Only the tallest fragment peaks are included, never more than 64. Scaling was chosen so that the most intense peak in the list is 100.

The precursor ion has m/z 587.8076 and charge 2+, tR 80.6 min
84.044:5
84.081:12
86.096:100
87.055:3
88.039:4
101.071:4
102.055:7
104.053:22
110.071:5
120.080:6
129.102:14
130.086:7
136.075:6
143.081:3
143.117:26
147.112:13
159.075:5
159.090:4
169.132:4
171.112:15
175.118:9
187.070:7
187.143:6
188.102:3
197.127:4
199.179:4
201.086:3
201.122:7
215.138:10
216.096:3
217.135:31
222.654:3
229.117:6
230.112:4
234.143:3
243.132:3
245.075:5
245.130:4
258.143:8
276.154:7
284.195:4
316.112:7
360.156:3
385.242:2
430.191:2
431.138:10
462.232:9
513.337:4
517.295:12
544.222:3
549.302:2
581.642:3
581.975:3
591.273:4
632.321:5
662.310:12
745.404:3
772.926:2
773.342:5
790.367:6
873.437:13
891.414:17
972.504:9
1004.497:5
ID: GLLTQAEWEK
Estimated probability: 0.99
Modified residues: none
Molecular formula: C53H83N13O17
Precursor error: -2.0 ppm
Intensity explained: 59%
Backbone bonds with an ion: 8 of 9
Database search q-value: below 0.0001
Protein: Fatty acid synthase (FASN, A0A671VFH0)
Assigned peaks:
84.044:5 "imm. E-H2O"
84.081:12 "imm. K-NH3"
86.096:100 "imm. L/I"
87.055:3 "?"
88.039:4 "?"
101.071:4 "imm. Q"
102.055:7 "imm. E"
104.053:22 "?"
110.071:5 "?"
120.080:6 "?"
129.102:14 "y1-H2O"
130.086:7 "y1-NH3"
136.075:6 "?"
143.081:3 "?"
143.117:26 "a2"
147.112:13 "y1"
159.075:5 "?"
159.090:4 "imm. W"
169.132:4 "?"
171.112:15 "b2"
175.118:9 "?"
187.070:7 "?"
187.143:6 "internal-LT-CO"
188.102:3 "?"
197.127:4 "internal-LT-H2O"
199.179:4 "?"
201.086:3 "internal-AE"
201.122:7 "?"
215.138:10 "internal-LT"
216.096:3 "?"
217.135:31 "?"
222.654:3 "?"
229.117:6 "?"
230.112:4 "internal-TQ"
234.143:3 "?"
243.132:3 "?"
245.075:5 "?"
245.130:4 "?"
258.143:8 "y2-H2O"
276.154:7 "y2"
284.195:4 "b3"
316.112:7 "?"
360.156:3 "?"
385.242:2 "b4"
430.191:2 "internal-TQAE"
431.138:10 "?"
462.232:9 "y3"
513.337:4 "?"
517.295:12 "?"
544.222:3 "?"
549.302:2 "?"
581.642:3 "?"
581.975:3 "?"
591.273:4 "y4"
632.321:5 "?"
662.310:12 "y5"
745.404:3 "?"
772.926:2 "?"
773.342:5 "y6-NH3"
790.367:6 "y6"
873.437:13 "?"
891.414:17 "y7"
972.504:9 "?"
1004.497:5 "y8"

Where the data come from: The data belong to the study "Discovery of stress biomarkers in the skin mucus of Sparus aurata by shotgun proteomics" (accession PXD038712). The sample originates from Sparus aurata. Gilthead seabream were exposed to mild and more intense levels of different stressors (overcrowding, repeated net-handling, hypoxia) in triplicate tanks, with four fish per tank sampled. Skin mucus proteomes were profiled by shotgun proteomics to find minimally invasive stress biomarkers and stress-related pathway changes. Sample conditions: material: skin mucus; treatment: hypoxia. Protease: trypsin. Mass spectrometer: Q Exactive.